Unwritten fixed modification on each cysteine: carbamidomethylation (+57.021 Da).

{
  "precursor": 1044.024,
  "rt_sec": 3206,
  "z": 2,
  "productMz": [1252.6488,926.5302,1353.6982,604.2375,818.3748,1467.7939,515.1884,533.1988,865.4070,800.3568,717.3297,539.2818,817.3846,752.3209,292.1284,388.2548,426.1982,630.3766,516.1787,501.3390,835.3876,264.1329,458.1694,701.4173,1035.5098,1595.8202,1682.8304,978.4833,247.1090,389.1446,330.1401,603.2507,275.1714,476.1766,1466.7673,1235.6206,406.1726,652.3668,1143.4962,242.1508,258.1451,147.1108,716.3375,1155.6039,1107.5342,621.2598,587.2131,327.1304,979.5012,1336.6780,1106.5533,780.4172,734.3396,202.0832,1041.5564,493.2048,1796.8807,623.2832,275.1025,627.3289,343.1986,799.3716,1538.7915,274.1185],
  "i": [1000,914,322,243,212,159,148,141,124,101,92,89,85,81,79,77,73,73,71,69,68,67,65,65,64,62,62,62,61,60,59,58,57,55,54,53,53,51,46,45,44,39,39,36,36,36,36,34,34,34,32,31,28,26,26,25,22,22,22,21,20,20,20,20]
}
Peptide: QYNSGALTPNDPGAAEILQK
Confidence in the match: 99%
Alternatives: none
Formula: C90H143N25O32; Theoretical neutral mass: 2086.0331 Da; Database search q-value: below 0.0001; From protein: poly(A)-specific ribonuclease (SMACR_01956, A0A8S8ZN87); Location: 366-385; Order not shown by the fragments: Q1-Y2, G5-A6, P12-A14
Labelled peaks:
- y1, 147.1108
- internal-NS, 202.0832
- internal-LQ, 242.1508
- y2-NH3, 258.1451
- a2, 264.1329
- b2-H2O, 274.1185
- b2-NH3, 275.1025
- y2, 275.1714
- b2, 292.1284
- internal-PND, 327.1304
- internal-NSGA, 330.1401
- internal-GALT, 343.1986
- y3, 388.2548
- b3-NH3, 389.1446
- b3, 406.1726
- internal-PGAAE, 426.1982
- b4-NH3, 476.1766
- b4, 493.2048
- y4, 501.3390
- b5-NH3, 533.1988
- internal-PGAAEI, 539.2818
- b6-H2O, 603.2507
- b6-NH3, 604.2375
- b6, 621.2598
- y5, 630.3766
- y6, 701.4173
- b7-H2O, 716.3375
- b7-NH3, 717.3297
- b7, 734.3396
- b8-H2O, 817.3846
- b8-NH3, 818.3748
- b8, 835.3876
- y9, 926.5302
- p-NH3(2+), 1035.5098
- y10, 1041.5564
- b11-H2O, 1143.4962
- y11, 1155.6039
- y12-NH3, 1235.6206
- y12, 1252.6488
- y13-NH3, 1336.6780
- y13, 1353.6982
- y14, 1466.7673

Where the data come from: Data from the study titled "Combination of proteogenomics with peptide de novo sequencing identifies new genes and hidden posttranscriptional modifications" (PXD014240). organism=Sordaria macrospora. The sample: strain: R19027 (wild type); genotype: wild type; genome: PRJNA391581; material: mycelium; time: 7 days; medium: BMM liquid medium; method: trypsin digestion, pH 8. Peptides were produced with trypsin as the protease.